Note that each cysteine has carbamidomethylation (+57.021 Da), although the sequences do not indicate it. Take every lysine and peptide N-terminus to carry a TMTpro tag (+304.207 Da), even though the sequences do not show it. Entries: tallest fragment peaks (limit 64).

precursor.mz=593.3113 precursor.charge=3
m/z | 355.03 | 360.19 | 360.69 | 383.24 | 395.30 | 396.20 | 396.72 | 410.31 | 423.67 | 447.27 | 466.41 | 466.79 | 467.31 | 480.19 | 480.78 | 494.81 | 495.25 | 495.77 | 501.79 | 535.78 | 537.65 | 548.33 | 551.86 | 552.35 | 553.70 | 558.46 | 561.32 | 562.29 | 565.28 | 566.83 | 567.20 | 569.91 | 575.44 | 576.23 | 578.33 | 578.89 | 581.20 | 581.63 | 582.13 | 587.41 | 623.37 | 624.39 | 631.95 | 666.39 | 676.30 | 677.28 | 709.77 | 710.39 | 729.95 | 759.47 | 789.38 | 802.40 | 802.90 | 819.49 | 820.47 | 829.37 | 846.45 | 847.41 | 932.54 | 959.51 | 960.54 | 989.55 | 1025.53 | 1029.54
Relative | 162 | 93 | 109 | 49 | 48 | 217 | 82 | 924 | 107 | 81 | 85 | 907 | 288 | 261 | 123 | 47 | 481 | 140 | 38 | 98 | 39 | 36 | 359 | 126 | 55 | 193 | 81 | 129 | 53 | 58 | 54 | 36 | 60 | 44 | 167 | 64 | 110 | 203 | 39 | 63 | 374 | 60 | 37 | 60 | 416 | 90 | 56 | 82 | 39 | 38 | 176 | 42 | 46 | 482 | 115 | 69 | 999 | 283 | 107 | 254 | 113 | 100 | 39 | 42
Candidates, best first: {"TGCPVIGINDSGGAR": "99%"}
Mods: only the fixed ones; Precursor mass error: +0.4 ppm; Share of listed intensity explained: 70%; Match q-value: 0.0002; Neutral mass: 1776.912 Da
Fragment matches: 360.19: y4 | 447.27: y5 | 562.29: y6 | 676.30: y7 | 789.38: y8 | 395.30: y8++ | 846.45: y9 | 423.67: y9++ | 959.51: y10 | 480.19: y10++ | 578.33: y12++ | 623.37: b3 | 819.49: b5 | 410.31: b5++ | 932.54: b6 | 466.79: b6++ | 989.55: b7 | 495.25: b7++ | 551.86: b8++ | 666.39: b10++ | 829.37: y9-NH3 | 624.39: b3 isotope | 677.28: y7 isotope | 820.47: b5 isotope | 847.41: y9 isotope | 960.54: y10 isotope

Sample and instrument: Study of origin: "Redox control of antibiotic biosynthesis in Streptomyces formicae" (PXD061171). This sample is of Streptomyces formicae origin. Protein digestion was performed with trypsin. Instrument and fragmentation method: Orbitrap Eclipse, CID. Expect fragment mass errors of up to 0.5 m/z.